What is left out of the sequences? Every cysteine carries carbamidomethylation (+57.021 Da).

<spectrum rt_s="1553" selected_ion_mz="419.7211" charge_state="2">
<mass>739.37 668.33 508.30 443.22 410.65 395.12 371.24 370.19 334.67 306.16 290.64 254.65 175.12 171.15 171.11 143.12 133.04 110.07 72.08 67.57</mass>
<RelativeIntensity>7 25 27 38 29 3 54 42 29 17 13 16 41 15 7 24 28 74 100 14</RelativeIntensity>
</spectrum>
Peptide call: VACHPVR (99%)
PTMs: only the fixed ones; Formula: C35H59N13O9S; Precursor error: -0.4 ppm; Share of listed intensity explained: 79%; Cleavages seen: 5 of 6; From protein: Aldolase/synthase (PP_1791, Q88LY5); Location: 397-403; Taxon: Pseudomonas putida; Order not fixed by the main ion series: P5-V6
Marked peaks:
* 72.08 = imm. V
* 110.07 = imm. H
* 133.04 = imm. C(cam)
* 143.12 = a2
* 171.11 = b2
* 175.12 = y1
* 254.65 = y4^2+
* 334.67 = y5^2+
* 370.19 = y6^2+
* 371.24 = y3
* 508.30 = y4
* 668.33 = y5
* 739.37 = y6

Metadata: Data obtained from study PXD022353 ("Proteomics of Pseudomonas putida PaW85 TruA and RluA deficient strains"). Biological source: Pseudomonas putida KT2440. Sample conditions: strain: PaW85 (KT2440 isogenic); material: whole cells; genotype: truA deletion; medium: M9 glucose + casamino acids; time: mid-log phase. The digestion used trypsin. Run on LTQ Orbitrap XL.